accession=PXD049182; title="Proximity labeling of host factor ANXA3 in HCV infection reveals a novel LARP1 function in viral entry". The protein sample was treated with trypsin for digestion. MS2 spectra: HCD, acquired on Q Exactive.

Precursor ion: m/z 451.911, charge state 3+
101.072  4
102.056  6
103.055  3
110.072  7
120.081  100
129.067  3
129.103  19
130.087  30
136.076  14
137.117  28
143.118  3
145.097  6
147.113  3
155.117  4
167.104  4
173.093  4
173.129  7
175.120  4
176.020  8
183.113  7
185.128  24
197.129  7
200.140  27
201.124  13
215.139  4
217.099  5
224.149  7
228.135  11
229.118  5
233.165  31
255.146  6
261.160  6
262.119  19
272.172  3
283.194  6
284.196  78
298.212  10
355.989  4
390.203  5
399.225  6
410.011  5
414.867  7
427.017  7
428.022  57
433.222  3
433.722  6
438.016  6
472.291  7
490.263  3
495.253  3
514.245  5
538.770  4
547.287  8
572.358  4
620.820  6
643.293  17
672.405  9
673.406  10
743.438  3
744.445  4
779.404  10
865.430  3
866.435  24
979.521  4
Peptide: LFNLSK[+8.0142]EDDVR[+10.0083] (0.99)
Theoretical neutral mass: 1352.7055 Da | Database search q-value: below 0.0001 | From protein: Small ribosomal subunit protein eS6 (RPS6, P62753) | Position in protein: 144-154 | Stretches of unproven order: E7-D8
Labelled peaks:
- imm. E, 102.056
- imm. F, 120.081
- internal LS-CO, 173.129
- internal LS-H2O, 183.113
- y1, 185.128
- internal NL-CO, 200.140
- internal LS, 201.124
- internal SK[+8.0142], 224.149
- internal NL, 228.135
- a2, 233.165
- b2, 261.160
- internal FN, 262.119
- y2, 284.196
- y6²⁺, 390.203
- y3, 399.225
- y7²⁺, 433.722
- y8²⁺, 490.263
- y9-NH3²⁺, 538.770
- y9²⁺, 547.287
- y10²⁺, 620.820
- y5, 643.293
- y6, 779.404
- y7, 866.435
- y8, 979.521